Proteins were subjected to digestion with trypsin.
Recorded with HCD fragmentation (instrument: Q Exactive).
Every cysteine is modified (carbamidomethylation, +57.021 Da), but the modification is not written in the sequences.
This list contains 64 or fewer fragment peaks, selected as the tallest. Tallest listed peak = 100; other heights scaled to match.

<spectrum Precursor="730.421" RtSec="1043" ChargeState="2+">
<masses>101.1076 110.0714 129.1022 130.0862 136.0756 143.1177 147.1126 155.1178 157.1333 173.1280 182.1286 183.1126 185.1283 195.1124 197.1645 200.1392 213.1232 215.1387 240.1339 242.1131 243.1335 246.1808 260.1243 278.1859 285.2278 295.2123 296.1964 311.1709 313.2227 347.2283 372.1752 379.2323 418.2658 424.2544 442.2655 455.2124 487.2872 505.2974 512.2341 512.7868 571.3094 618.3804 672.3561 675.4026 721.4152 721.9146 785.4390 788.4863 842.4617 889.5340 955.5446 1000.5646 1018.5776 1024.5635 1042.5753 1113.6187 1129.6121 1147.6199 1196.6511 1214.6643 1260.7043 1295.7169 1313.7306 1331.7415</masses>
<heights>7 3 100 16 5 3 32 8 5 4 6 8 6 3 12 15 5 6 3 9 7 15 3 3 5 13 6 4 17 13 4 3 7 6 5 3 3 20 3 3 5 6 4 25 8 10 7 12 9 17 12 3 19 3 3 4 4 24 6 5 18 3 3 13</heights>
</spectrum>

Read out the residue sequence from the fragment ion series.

Precursor (2+) at m/z 730.421: neutral mass 1458.827 Da.

The y ladder begins at 19.018 (water plus a proton) and is read from the C-terminus:
y1 147.1126: +128.0948 = K
y2 246.1808: +99.0682 = V
y3 347.2283: +101.0475 = T
y4 418.2658: +71.0375 = A
y5 505.2974: +87.0316 = S
y6 618.3804: +113.0830 = L/I
y7 675.4026: +57.0222 = G
y8 788.4863: +113.0837 = L/I
y9 889.5340: +101.0477 = T
y10 1018.5776: +129.0436 = E
y11 1147.6199: +129.0423 = E
y12 1260.7043: +113.0844 = L/I
y13 1331.7415: +71.0372 = A
Delta mass, final y ion to intact peptide (MH+): 128.09 = K

b series, read from the N-terminus, beginning at a proton (1.007):
b2 200.1392: +199.1319 = a gap, perhaps A + K
b3 313.2227: +113.0835 = L/I
b4 442.2655: +129.0428 = E
b5 571.3094: +129.0439 = E
b6 672.3561: +101.0467 = T
b7 785.4390: +113.0829 = L/I
b8 842.4617: +57.0227 = G
b9 955.5446: +113.0829 = L/I
b10 1042.5753: +87.0307 = S
b11 1113.6187: +71.0434 = A
b12 1214.6643: +101.0456 = T
b13 1313.7306: +99.0663 = V
From the final b ion to the whole peptide (MH+ minus water): 128.09 = K

The matched sequence, KAIEETLGISATVK, has a theoretical mass of 1458.829 Da. Note that the steps do not separate L from I.

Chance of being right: 0.99
Ion assignments: 101.1076 (a1), 129.1022 (y1-H2O), 130.0862 (y1-NH3), 147.1126 (y1), 157.1333 (int. AI-CO), 182.1286 (b2-H2O), 183.1126 (b2-NH3), 185.1283 (int. AI), 200.1392 (b2), 215.1387 (int. TL), 242.1131 (int. SAT-H2O), 243.1335 (int. IE), 246.1808 (y2), 260.1243 (int. SAT), 285.2278 (a3), 295.2123 (b3-H2O), 296.1964 (b3-NH3), 313.2227 (b3), 347.2283 (y3), 372.1752 (int. IEE), 418.2658 (y4), 424.2544 (b4-H2O), 442.2655 (b4), 487.2872 (y5-H2O), 505.2974 (y5), 512.7868 (b10-H2O++), 571.3094 (b5), 618.3804 (y6), 672.3561 (b6), 675.4026 (y7), 721.4152 (p-H2O++), 721.9146 (p-NH3++), 785.4390 (b7), 788.4863 (y8), 842.4617 (b8), 889.5340 (y9), 955.5446 (b9), 1000.5646 (y10-H2O), 1018.5776 (y10), 1024.5635 (b10-H2O), 1042.5753 (b10), 1113.6187 (b11), 1129.6121 (y11-H2O), 1147.6199 (y11), 1196.6511 (b12-H2O), 1214.6643 (b12), 1260.7043 (y12), 1295.7169 (b13-H2O), 1313.7306 (b13), 1331.7415 (y13)